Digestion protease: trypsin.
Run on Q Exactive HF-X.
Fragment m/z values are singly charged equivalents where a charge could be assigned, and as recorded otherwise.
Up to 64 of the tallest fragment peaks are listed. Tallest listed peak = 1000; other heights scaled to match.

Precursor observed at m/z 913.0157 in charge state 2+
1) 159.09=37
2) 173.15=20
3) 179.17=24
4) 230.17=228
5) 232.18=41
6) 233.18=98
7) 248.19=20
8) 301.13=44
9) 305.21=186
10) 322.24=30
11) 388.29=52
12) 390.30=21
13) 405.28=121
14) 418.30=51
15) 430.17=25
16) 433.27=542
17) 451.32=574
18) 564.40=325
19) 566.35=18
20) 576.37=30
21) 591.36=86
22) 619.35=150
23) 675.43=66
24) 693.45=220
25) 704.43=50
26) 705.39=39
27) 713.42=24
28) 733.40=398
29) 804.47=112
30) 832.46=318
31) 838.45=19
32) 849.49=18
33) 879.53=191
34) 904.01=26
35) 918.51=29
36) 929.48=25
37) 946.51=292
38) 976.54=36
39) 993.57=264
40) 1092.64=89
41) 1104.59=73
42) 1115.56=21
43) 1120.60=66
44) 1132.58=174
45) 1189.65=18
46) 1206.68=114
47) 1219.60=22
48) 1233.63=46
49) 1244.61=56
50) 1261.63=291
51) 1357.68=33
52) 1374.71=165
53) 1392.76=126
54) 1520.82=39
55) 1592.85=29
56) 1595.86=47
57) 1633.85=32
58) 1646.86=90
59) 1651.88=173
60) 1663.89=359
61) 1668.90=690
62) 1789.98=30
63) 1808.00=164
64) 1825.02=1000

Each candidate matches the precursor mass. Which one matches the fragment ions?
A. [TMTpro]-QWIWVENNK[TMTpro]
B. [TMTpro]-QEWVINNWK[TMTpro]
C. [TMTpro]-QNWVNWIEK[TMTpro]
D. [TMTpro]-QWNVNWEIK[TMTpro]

D

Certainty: 99%
Peak identities: 1825.02 (precursor) | 451.32 (y1) | 433.27 (b1) | 733.40 (b3) | 564.40 (y2) | 832.46 (b4) | 946.51 (b5) | 1261.63 (b7) | 993.57 (y5) | 693.45 (y3) | 879.53 (y4) | 305.21 (tag ion) | 1132.58 (b6) | 1374.71 (b8) | 619.35 (b2) | 1392.76 (y8) | 405.28 (a1) | 1206.68 (y7) | 804.47 (a4) | 1092.64 (y6) | 591.36 (a2) | 1104.59 (a6) | 675.43 (y3-H2O) | 1244.61 (b7-NH3) | 1233.63 (a7) | 301.13 (int(WN)) | 705.39 (a3) | 159.09 (imm(W)) | 976.54 (y5-NH3) | 1357.68 (b8-NH3) | 918.51 (a5) | 904.01 (precursor-H2O²⁺) | 929.48 (b5-NH3) | 430.17 (int(NWE)) | 1115.56 (b6-NH3) | 1189.65 (y7-NH3)